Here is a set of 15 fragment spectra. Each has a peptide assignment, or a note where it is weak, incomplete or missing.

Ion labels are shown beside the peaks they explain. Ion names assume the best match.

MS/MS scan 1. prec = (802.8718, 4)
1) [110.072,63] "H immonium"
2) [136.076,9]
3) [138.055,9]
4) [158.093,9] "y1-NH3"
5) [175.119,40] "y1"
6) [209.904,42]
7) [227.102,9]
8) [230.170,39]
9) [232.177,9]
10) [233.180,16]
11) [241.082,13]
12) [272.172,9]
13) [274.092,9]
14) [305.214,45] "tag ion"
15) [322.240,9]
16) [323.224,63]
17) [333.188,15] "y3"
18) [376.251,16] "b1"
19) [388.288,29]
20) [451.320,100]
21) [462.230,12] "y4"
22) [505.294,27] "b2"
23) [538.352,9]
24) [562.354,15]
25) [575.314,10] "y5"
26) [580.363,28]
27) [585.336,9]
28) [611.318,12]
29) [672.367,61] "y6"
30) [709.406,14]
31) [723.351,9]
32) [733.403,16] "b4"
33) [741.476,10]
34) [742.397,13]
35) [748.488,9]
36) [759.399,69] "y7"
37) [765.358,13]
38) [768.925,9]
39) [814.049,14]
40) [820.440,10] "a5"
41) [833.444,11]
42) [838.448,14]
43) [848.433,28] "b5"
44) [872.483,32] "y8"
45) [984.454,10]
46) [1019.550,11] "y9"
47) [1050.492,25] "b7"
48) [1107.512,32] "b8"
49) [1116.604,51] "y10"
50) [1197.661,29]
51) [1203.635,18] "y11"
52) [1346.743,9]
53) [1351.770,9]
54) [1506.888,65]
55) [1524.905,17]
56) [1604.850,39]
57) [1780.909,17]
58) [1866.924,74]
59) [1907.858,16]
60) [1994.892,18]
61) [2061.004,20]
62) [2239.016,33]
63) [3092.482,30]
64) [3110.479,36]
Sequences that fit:
1) [+304.2071]-AELDDSDGHGNHRES[+79.9663]SPFLSPLEASR at M+1 (likely)
2) [+304.2071]-AELDDSDGHGN[+0.9840]HRES[+79.9663]SPFLSPLEASR (unlikely)
3) [+304.2071]-AELDDSDGHGNHRESS[+79.9663]PFLSPLEASR at M+1 (unlikely)
Source protein: Solute carrier family 12 member 4 (SLC12A4, Q9UP95)
Species: Homo sapiens

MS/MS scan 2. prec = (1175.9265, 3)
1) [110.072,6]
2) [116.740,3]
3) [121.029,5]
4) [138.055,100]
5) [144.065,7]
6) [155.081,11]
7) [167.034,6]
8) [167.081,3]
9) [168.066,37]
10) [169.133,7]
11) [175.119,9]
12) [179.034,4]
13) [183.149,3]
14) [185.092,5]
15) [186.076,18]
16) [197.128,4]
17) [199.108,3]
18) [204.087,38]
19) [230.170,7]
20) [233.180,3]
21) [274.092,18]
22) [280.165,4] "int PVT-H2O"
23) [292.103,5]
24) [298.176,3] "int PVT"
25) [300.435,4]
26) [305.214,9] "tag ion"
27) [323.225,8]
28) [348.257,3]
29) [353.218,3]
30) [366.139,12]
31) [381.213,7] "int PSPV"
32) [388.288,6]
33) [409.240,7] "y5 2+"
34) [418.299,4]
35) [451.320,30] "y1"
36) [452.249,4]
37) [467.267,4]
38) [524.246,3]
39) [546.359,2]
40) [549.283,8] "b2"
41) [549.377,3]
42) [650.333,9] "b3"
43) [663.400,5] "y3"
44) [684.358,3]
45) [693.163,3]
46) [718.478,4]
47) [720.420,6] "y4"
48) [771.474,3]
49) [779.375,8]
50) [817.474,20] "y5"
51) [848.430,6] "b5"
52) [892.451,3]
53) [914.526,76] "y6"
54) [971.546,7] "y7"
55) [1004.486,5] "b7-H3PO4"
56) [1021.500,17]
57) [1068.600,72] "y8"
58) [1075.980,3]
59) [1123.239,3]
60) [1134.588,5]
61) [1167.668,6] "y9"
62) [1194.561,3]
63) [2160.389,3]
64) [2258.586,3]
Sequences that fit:
1) [+304.2071]-EDTPTS[+79.9663]SLDSLSSPSPVTTAVPGPPGPDK[+304.2071] at M+1 (unlikely)
2) [+304.2071]-EDTPTSSLDSLSS[+79.9663]PSPVTTAVPGPPGPDK[+304.2071] at M+1 (unlikely)
3) [+304.2071]-EDTPTSS[+79.9663]LDSLSSPSPVTTAVPGPPGPDK[+304.2071] at M+1 (unlikely)
4) [+304.2071]-EDTPTSSLDSLSSPS[+79.9663]PVTTAVPGPPGPDK[+304.2071] at M+1 (unlikely)

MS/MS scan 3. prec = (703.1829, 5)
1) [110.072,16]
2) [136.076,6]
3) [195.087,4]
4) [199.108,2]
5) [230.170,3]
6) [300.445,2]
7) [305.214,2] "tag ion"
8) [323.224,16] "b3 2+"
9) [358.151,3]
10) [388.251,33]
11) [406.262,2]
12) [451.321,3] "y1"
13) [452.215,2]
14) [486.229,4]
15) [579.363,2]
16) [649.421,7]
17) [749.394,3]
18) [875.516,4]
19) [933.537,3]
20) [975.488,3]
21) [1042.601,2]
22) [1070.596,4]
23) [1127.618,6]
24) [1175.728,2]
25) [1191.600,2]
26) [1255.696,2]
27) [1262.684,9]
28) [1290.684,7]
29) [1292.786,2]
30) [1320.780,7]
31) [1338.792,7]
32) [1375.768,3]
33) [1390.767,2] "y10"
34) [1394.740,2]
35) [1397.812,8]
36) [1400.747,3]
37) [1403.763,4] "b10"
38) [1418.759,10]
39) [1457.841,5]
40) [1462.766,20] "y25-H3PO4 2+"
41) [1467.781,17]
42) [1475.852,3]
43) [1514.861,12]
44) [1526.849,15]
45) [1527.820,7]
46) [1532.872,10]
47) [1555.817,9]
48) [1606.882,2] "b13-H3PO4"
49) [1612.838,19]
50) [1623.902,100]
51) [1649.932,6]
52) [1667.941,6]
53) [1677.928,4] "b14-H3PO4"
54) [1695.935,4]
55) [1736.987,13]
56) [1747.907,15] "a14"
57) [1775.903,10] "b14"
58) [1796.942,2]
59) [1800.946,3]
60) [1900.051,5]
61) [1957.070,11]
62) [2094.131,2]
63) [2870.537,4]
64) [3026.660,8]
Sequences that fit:
1) [+304.2071]-ALRPT[+79.9663]PQLAAEGDAVVFSAPQEVQVTK[+304.2071] at M+1 (unlikely)
2) [+304.2071]-ALRPTPQLAAEGDAVVFSAPQEVQVT[+79.9663]K[+304.2071] at M+1 (unlikely)
3) [+304.2071]-ALRPTPQLAAEGDAVVFS[+79.9663]APQEVQVTK[+304.2071] at M+1 (unlikely)

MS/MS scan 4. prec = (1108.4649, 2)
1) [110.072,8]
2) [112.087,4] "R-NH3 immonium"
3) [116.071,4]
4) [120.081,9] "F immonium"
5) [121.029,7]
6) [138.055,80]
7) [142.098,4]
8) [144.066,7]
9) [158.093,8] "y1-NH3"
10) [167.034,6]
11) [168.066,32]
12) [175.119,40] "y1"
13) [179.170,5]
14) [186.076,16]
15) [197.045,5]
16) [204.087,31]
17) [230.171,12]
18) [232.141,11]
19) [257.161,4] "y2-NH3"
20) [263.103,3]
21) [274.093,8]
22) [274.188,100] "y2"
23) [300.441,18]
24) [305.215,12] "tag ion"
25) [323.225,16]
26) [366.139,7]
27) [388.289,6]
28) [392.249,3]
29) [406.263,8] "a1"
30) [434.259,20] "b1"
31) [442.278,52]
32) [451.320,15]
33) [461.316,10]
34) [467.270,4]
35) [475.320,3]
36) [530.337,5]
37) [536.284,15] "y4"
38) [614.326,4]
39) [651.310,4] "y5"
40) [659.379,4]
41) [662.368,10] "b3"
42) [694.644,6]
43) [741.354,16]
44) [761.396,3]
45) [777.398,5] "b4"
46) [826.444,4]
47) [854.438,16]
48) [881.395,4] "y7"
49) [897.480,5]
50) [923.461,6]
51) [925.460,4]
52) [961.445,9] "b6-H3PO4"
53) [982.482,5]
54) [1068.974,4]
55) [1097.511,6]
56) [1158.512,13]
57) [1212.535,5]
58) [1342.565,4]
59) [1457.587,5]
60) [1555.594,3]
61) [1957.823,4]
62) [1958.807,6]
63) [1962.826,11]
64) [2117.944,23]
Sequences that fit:
1) [+304.2071]-ELDDS[+79.9663]DFETEDFDVR (confident)
Bond coverage: 8 of 14
Source protein: Catenin alpha-1 (CTNNA1, P35221)
Species: Homo sapiens
Residues the ladder does not order: L2-D3, S5-E8, T9-E10, F12-D13

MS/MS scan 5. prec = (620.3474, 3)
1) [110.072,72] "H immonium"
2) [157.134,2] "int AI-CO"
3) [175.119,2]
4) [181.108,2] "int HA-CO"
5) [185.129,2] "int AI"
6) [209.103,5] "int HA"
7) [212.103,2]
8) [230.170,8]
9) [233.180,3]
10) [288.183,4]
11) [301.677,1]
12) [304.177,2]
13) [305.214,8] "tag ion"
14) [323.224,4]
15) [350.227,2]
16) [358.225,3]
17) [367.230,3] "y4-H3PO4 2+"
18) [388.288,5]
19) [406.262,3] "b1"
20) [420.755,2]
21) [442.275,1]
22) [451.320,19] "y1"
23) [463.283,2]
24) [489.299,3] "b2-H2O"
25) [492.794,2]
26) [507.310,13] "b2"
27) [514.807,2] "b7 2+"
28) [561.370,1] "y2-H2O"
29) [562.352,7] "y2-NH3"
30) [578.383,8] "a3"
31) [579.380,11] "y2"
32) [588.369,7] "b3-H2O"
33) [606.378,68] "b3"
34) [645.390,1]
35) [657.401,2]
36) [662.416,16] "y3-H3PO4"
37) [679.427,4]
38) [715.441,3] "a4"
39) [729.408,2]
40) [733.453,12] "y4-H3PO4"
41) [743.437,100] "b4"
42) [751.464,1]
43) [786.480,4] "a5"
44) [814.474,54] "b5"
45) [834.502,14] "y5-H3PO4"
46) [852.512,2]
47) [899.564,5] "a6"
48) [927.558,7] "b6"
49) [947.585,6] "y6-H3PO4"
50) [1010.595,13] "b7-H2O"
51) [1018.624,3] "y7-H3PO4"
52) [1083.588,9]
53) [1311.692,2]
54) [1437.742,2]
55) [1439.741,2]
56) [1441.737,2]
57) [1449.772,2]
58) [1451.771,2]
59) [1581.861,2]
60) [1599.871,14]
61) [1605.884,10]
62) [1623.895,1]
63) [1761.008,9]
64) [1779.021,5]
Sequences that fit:
1) [+304.2071]-TTVHAITAT[+79.9663]QK[+304.2071] (confident)
Bond coverage: 9 of 10
Source protein: Glyceraldehyde-3-phosphate dehydrogenase (GAPDH, P04406)
Species: Homo sapiens
Residues the ladder does not order: A8-T9

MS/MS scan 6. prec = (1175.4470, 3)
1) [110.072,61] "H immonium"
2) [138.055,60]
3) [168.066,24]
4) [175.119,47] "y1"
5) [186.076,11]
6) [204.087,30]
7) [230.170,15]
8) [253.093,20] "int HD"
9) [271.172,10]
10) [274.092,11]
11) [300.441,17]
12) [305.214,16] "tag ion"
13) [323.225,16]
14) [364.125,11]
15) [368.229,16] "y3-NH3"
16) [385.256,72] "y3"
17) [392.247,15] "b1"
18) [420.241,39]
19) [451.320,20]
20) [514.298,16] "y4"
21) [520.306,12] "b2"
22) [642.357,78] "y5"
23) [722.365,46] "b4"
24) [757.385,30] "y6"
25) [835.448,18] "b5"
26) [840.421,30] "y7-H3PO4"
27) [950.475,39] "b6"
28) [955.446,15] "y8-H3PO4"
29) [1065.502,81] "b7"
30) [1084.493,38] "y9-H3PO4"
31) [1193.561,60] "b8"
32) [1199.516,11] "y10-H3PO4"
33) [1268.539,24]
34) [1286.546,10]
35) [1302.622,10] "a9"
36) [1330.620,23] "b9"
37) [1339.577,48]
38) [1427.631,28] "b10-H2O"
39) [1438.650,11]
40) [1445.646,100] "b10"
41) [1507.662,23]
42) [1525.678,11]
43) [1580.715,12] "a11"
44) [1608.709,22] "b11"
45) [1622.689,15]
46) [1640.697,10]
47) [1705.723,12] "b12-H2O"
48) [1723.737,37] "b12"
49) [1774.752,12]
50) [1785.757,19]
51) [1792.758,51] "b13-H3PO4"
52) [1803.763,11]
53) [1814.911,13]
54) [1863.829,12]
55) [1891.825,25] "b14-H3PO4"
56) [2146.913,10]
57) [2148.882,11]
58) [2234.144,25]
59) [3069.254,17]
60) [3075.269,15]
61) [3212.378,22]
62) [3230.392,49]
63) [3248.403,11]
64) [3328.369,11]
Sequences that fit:
1) [+304.2071]-SQSDLDDQHDYDS[+79.9663]VAS[+79.9663]DEDT[+79.9663]DQEPLR (probable)
Bond coverage: 16 of 25
Source protein: ARF GTPase-activating protein GIT1 (GIT1, Q9Y2X7)
Species: Homo sapiens
Residues the ladder does not order: S3-D4, S13-T20, P24-L25

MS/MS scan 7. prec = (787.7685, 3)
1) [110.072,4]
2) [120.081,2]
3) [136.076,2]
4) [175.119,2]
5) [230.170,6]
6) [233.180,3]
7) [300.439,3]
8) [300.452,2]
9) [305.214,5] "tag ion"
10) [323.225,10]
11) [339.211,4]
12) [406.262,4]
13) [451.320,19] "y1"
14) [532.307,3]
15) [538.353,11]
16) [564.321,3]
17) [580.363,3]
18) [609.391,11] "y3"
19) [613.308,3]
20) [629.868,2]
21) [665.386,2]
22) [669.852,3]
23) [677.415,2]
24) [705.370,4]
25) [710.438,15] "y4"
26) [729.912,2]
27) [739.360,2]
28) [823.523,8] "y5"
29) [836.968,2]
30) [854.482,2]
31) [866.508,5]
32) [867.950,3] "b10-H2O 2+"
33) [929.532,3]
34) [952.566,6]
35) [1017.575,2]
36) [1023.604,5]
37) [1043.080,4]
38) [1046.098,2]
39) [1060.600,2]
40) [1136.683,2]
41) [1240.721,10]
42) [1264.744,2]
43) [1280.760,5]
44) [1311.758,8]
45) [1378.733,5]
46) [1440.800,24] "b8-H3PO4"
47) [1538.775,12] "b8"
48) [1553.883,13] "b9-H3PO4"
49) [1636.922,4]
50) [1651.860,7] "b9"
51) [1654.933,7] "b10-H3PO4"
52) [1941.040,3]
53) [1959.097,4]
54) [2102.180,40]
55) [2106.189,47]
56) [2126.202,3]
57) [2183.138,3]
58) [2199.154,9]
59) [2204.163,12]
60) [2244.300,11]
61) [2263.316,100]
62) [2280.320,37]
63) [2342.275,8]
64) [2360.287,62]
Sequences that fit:
1) [+304.2071]-GM[+15.9949]DT[+79.9663]TK[+304.2071]TVLTGTK[+304.2071] (possible)
2) [+304.2071]-GM[+15.9949]DTT[+79.9663]K[+304.2071]TVLTGTK[+304.2071] (unlikely)
3) [+304.2071]-GM[+15.9949]DTTK[+304.2071]T[+79.9663]VLTGTK[+304.2071] (unlikely)

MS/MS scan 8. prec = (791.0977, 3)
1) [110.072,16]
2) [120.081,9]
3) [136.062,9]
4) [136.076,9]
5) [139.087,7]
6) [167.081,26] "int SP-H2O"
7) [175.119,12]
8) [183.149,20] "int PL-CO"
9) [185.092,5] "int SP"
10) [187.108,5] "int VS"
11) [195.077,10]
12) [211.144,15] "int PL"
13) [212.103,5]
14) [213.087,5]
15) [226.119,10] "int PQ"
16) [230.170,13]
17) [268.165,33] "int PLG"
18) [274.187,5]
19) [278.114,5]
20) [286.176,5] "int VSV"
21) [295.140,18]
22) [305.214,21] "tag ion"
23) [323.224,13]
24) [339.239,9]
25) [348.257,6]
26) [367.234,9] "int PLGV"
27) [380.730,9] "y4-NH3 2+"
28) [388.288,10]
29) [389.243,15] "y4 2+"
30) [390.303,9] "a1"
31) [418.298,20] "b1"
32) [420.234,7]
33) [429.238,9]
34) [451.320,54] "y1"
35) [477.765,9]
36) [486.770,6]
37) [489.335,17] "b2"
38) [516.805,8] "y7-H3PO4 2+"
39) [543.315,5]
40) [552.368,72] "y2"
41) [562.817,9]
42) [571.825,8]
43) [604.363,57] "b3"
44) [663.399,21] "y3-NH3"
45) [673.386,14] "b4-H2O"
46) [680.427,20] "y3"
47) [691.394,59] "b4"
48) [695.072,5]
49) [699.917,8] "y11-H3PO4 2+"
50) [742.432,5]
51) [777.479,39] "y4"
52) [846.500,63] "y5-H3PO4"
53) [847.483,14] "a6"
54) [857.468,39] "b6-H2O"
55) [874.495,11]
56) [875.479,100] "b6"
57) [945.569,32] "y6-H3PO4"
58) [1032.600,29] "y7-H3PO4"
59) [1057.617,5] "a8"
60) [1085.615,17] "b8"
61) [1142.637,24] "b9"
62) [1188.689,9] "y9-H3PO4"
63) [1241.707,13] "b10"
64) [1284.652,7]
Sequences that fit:
1) [+304.2071]-LADSPSPLGVSVS[+79.9663]PQTK[+304.2071] (confident)
Bond coverage: 12 of 16
Source protein: Nascent polypeptide-associated complex subunit alpha, muscle-specific form (NACA, E9PAV3)
Species: Homo sapiens
Residues the ladder does not order: P5-S6, P7-L8, S11-S13

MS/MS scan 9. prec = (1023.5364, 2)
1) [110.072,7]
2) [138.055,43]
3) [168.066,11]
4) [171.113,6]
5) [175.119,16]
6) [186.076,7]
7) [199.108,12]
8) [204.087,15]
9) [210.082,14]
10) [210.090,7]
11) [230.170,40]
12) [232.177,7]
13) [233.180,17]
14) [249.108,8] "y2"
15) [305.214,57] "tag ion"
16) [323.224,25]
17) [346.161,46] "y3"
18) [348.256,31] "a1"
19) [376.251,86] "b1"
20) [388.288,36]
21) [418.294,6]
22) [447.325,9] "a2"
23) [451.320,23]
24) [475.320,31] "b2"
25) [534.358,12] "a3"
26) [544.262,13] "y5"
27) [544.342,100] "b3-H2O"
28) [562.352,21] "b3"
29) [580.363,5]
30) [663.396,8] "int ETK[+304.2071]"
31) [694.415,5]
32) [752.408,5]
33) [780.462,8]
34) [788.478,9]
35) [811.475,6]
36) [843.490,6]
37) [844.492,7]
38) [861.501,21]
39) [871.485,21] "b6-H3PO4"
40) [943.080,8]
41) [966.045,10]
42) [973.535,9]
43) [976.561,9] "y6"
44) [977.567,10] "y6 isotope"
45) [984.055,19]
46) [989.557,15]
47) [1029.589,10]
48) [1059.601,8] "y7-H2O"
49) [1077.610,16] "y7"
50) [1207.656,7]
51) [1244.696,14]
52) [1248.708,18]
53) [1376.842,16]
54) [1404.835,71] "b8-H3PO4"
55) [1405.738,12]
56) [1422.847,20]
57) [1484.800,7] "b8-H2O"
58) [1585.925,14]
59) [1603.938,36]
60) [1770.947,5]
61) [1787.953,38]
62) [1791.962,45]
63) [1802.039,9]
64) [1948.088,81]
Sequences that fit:
1) [+304.2071]-AVSPT[+79.9663]ETK[+304.2071]PTPTE (likely)
2) [+304.2071]-AVS[+79.9663]PTETK[+304.2071]PTPTE (unlikely)
Source protein: Titin (TTN, Q8WZ42)
Species: Homo sapiens

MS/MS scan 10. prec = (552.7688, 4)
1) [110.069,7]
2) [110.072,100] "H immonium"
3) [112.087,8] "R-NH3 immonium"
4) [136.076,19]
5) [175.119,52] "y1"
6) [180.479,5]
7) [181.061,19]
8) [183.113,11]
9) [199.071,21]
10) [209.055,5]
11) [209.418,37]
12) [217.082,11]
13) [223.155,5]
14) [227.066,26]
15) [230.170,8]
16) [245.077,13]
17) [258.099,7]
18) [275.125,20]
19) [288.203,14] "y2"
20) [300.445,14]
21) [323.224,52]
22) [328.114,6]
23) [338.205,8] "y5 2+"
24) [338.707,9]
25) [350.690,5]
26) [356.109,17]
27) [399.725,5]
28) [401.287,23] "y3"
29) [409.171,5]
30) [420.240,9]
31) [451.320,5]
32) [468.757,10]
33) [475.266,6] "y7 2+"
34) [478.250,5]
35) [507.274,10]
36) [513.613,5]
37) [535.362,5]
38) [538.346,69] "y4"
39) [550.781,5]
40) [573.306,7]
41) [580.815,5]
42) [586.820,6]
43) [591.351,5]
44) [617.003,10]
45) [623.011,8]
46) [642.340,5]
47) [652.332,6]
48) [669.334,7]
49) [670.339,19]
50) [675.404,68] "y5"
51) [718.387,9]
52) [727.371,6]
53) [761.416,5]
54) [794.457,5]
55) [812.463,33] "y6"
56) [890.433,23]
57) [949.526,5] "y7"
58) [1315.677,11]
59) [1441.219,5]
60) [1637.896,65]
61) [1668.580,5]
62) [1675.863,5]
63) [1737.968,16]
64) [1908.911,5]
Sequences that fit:
1) [+304.2071]-EDEVVS[+79.9663]SEHHHHILR (likely)
2) [+304.2071]-EDEVVSS[+79.9663]EHHHHILR (unlikely)
Source protein: Sarcoplasmic reticulum histidine-rich calcium-binding protein (HRC, P23327)
Species: Homo sapiens

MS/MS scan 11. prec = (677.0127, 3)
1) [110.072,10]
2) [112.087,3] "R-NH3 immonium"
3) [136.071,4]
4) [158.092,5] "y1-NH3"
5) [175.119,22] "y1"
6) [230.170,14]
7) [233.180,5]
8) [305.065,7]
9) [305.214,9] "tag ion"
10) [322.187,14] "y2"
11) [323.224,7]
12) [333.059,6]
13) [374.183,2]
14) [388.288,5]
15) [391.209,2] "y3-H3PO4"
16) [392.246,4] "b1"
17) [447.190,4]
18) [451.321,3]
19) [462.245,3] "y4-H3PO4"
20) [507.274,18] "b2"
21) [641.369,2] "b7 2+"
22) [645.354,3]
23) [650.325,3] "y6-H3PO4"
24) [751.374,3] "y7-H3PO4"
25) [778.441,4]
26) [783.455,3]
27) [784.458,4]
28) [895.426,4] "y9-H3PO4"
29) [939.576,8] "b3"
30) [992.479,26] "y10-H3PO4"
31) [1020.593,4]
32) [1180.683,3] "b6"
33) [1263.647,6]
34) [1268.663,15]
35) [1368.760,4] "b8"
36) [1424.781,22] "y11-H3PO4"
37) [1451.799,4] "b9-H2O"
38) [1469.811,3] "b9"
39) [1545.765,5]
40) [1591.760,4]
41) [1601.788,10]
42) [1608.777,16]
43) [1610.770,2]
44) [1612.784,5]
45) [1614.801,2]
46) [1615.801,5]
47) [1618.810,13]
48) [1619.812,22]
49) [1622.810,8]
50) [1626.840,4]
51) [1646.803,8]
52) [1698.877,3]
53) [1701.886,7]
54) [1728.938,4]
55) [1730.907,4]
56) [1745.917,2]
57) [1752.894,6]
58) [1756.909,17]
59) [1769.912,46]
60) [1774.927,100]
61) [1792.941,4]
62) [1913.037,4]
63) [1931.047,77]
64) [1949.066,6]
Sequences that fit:
1) [+304.2071]-SDK[+304.2071]PGSTSTAS[+79.9663]FR (confident)
Bond coverage: 9 of 12
Source protein: Vesicle-associated membrane protein-associated protein A (VAPA, Q9P0L0)
Species: Homo sapiens
Residues the ladder does not order: P4-S6, A10-S11

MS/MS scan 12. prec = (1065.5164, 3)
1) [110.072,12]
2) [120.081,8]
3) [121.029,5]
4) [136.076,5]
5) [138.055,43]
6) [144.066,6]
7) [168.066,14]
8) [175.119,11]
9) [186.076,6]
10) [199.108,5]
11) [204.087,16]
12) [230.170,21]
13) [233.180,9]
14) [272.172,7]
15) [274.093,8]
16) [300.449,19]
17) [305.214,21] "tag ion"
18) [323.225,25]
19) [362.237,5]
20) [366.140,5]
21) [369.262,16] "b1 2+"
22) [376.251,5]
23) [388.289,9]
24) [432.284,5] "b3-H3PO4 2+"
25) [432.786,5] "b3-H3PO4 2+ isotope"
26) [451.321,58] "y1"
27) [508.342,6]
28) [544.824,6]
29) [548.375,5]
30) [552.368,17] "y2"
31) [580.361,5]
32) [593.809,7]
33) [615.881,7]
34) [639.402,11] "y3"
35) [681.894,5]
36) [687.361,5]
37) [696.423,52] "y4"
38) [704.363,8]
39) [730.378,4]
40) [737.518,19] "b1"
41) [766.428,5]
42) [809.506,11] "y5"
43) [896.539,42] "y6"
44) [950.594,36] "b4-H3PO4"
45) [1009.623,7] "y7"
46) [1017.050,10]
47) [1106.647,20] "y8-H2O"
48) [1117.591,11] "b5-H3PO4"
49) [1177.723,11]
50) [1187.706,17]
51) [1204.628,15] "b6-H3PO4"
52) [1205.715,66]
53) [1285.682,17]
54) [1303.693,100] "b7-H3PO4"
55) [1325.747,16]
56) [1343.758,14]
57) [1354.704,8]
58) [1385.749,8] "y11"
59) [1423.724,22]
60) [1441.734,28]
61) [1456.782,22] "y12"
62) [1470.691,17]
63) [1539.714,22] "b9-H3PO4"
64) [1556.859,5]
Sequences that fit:
1) [+304.2071]-K[+304.2071]GS[+79.9663]SS[+79.9663]SVC[+45.9877]SVASSSDISLGSTK[+304.2071] at M+2 (unlikely)
2) [+304.2071]-K[+304.2071]GS[+79.9663]SSS[+79.9663]VC[+45.9877]SVASSSDISLGSTK[+304.2071] at M+2 (unlikely)
3) [+304.2071]-K[+304.2071]GS[+79.9663]SSSVC[+45.9877]S[+79.9663]VASSSDISLGSTK[+304.2071] at M+2 (unlikely)
4) [+304.2071]-K[+304.2071]GS[+79.9663]S[+79.9663]SSVC[+45.9877]SVASSSDISLGSTK[+304.2071] at M+2 (unlikely)

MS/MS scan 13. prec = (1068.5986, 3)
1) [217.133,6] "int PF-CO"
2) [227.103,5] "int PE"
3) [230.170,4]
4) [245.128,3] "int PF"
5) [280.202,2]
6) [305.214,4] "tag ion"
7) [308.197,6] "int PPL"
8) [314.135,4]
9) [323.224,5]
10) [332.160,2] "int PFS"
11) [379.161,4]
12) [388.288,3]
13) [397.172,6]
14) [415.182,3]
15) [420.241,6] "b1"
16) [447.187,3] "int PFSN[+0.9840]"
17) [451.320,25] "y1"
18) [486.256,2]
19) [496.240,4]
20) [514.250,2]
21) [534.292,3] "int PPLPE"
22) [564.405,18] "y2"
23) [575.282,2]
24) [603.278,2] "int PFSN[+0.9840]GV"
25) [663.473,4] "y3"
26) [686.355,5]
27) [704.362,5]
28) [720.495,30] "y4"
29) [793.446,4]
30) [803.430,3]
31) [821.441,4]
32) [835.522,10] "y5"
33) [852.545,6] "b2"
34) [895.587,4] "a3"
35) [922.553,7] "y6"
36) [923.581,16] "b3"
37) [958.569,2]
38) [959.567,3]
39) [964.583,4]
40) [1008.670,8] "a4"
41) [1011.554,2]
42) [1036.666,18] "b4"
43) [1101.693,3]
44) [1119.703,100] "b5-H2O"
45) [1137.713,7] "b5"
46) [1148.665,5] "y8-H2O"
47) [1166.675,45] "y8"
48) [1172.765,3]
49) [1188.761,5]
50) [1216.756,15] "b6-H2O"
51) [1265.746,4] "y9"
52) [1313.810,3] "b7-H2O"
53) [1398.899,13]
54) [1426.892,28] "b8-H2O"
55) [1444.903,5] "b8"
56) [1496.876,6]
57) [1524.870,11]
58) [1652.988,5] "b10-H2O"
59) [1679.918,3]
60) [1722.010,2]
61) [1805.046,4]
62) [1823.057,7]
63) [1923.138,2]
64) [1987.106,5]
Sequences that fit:
1) [+304.2071]-DK[+304.2071]AITPPLPES[+79.9663]TVPFSN[+0.9840]GVLK[+304.2071] (probable)
Bond coverage: 14 of 20
Source protein: A-kinase anchor protein 1, mitochondrial (AKAP1, Q92667)
Species: Homo sapiens
Residues the ladder does not order: P6-L8, P9-T12, P14-F15

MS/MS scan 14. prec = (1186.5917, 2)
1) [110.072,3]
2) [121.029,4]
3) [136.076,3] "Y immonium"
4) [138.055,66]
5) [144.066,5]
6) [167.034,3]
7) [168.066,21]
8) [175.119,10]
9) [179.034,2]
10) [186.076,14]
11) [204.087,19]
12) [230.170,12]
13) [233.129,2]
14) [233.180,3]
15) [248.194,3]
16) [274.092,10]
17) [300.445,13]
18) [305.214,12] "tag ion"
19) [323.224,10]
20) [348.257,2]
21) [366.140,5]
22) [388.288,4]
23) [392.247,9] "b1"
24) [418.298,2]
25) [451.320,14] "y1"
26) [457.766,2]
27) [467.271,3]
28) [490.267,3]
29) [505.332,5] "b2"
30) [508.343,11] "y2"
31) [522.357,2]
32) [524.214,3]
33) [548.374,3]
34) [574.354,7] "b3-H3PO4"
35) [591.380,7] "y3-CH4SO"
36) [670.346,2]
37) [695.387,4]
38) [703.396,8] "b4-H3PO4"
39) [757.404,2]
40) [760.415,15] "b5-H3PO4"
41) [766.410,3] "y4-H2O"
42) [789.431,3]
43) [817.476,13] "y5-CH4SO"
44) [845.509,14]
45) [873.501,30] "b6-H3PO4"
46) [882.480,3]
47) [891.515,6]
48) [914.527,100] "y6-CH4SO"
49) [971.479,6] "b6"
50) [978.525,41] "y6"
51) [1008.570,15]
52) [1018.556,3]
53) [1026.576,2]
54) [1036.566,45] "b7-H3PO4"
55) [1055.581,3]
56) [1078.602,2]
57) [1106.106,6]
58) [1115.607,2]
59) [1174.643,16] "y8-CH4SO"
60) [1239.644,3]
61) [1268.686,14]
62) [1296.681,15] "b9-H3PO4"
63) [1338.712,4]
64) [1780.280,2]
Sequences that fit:
1) [+304.2071]-SLS[+79.9663]EGLYPYPPEM[+15.9949]GK[+304.2071] (likely)

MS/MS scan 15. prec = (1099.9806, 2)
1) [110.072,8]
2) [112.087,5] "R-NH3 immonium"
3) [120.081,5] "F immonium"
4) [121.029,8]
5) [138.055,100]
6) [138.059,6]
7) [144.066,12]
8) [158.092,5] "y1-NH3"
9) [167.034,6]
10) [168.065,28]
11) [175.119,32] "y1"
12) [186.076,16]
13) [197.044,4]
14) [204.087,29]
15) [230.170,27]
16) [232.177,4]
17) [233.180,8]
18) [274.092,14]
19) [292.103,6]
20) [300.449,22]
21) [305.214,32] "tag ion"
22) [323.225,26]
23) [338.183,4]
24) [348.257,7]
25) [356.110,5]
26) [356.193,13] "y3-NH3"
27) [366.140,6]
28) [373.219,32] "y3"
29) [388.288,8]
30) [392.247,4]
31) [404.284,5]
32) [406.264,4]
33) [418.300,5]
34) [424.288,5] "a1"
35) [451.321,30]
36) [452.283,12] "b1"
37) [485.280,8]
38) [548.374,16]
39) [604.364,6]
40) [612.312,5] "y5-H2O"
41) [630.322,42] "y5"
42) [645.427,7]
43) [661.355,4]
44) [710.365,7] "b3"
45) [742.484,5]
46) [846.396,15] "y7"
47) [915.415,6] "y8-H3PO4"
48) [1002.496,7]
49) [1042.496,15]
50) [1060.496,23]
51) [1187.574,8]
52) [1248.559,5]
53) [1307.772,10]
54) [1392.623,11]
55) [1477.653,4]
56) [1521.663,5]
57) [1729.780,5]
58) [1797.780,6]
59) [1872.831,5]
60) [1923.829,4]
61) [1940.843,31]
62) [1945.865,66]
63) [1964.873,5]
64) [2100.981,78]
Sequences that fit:
1) [+304.2071]-FEEGSFANS[+79.9663]TDQEPTR (possible)
2) [+304.2071]-FEEGS[+79.9663]FANSTDQEPTR (unlikely)
Source protein: Xin actin-binding repeat-containing protein 1 (XIRP1, Q702N8)
Species: Homo sapiens

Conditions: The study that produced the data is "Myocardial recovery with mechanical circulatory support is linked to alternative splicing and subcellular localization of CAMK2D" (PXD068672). organism=Homo sapiens. Protease for the digest: trypsin. Spectrometer: Q Exactive HF-X. Processing: isotope clusters collapsed and converted to charge 1; other peaks left as measured.